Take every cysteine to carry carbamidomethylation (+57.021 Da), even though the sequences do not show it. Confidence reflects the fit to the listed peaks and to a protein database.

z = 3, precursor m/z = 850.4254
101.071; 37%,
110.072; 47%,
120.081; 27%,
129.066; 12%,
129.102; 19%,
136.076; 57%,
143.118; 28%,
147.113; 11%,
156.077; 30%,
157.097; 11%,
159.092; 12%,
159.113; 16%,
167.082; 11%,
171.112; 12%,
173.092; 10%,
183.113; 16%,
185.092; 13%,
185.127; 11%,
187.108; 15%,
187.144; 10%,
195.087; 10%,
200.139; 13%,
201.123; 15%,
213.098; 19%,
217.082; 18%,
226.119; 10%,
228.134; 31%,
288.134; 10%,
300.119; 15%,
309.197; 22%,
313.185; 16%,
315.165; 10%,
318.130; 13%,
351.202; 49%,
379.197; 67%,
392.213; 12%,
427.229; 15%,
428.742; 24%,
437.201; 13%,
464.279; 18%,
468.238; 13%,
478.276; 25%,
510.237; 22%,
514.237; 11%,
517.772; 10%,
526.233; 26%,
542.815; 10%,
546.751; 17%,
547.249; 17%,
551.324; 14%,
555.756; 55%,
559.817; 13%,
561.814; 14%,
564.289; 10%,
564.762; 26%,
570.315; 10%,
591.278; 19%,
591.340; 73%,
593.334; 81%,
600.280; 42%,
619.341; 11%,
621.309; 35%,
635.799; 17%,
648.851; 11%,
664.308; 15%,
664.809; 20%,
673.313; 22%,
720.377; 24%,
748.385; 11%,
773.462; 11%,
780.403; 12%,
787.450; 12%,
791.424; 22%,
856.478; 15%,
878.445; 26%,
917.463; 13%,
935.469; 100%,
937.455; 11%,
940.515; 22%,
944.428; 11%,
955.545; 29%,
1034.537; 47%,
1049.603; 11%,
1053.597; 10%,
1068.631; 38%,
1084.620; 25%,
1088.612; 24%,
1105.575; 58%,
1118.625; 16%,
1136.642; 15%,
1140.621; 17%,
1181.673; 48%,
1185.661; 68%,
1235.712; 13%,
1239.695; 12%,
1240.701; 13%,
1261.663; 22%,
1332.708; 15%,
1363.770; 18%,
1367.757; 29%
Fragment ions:
| m/z | ion |
|---|---|
| 935.469 | y10 |
| 379.197 | b4-NH3 |
| 1105.575 | y12 |
| 1034.537 | y11 |
| 110.072 | Imm-H |
| 101.071 | a1 |
| 621.309 | y6 |
| 228.134 | internal-AGV |
| 156.077 | y1 |
| 878.445 | y9 |
| 720.377 | y7 |
| 510.237 | b5-NH3 |
| 1261.663 | y14 |
| 213.098 | y2 |
| 1332.708 | y15 |
| 427.229 | y4 |
| 917.463 | y10-H2O |
| 468.238 | y10++ |
| 944.428 | b9 |
| 195.087 | y2-H2O |
| 315.165 | internal-AVGS |
| 517.772 | y11++ |
| 226.119 | b2 |
| 564.289 | y5 |
Putative peptide: QPGLMAQM[Oxidation]ATTAAGVAVGSAVGHTLGH
Probability: 55%
Not ruled out: QPGLM[Oxidation]AQMATTAAGVAVGSAVGHTLGH 40%
Source protein: Coiled-coil-helix-coiled-coil-helix domain-containing protein 2 (CHCHD2, Q9Y6H1)
Taxon: Homo sapiens

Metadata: The biological source of the sample is Homo sapiens. Triple SILAC (Lys0/Arg0, Lys4/Arg6, Lys8/Arg10) labelling; phosphopeptides enriched by SCX fractionation with TiO2 or by phosphotyrosine immunoprecipitation; proteome fractionated into 10 fractions; TrkA interactome pull-down; LC-MS/MS on Q Exactive. Dissociation method: HCD.